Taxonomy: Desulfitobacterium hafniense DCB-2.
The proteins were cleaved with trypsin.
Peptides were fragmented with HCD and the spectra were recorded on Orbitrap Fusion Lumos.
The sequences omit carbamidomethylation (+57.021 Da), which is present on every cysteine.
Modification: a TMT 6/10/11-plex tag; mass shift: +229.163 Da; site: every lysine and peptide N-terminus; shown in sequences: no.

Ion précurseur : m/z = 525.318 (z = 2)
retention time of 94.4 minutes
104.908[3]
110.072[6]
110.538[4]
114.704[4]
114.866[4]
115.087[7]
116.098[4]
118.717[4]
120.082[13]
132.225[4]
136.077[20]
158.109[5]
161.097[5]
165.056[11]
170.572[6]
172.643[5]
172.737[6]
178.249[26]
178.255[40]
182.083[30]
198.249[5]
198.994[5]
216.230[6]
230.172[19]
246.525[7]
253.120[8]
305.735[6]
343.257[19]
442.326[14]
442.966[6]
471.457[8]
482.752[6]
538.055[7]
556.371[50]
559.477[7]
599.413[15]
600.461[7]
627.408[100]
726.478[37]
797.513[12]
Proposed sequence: IVNAVAAY (0.99)
PTMs: only the fixed ones
Calculated monoisotopic mass: 1048.6120 Da
Share of listed intensity explained: 59%
Bond coverage: 7 of 7
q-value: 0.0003
From protein: Type III pantothenate kinase (coaX, B8FZE5)
Residues: 111-118
Taxon: Desulfitobacterium hafniense
Measured neutral mass: 1048.621 Da
Order taken from the database: none
Peaks accounted for: 182.08 = y1, 253.12 = y2, 343.26 = b1, 442.33 = b2, 556.37 = b3, 627.41 = b4, 726.48 = b5, 797.51 = b6, 599.41 = a4, 136.08 = Y immonium, 230.17 = cleaved tag